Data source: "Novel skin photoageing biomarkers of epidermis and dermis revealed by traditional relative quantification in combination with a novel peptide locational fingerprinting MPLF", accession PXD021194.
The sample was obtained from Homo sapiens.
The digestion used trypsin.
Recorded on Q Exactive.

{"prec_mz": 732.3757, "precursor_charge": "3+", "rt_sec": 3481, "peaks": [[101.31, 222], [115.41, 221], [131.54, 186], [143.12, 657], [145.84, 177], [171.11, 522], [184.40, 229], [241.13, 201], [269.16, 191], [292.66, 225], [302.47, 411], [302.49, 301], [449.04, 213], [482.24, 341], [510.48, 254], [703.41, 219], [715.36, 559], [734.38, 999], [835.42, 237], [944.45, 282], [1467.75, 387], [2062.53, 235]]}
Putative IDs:
1. AVAGNISDPGLQKSFLDSGYR [strong, 90%]
Mods: none
Theoretical neutral mass: 2194.1018 Da
Error: +1.6 ppm
Backbone bonds with an ion: 5 of 20
Protein: Vinculin (VCL, P18206)
Location: 803-823
Organism: Homo sapiens
Order taken from the database: A1-V2, A3-I6, S7-D8, P9-K13, S14-D17, S18-R21
Labelled peaks: 734.38 = y(13) 2+; 143.12 = a(2); 171.11 = b(2); 1467.75 = y(13); 482.24 = y(4); 944.45 = y(8); 835.42 = y(15) 2+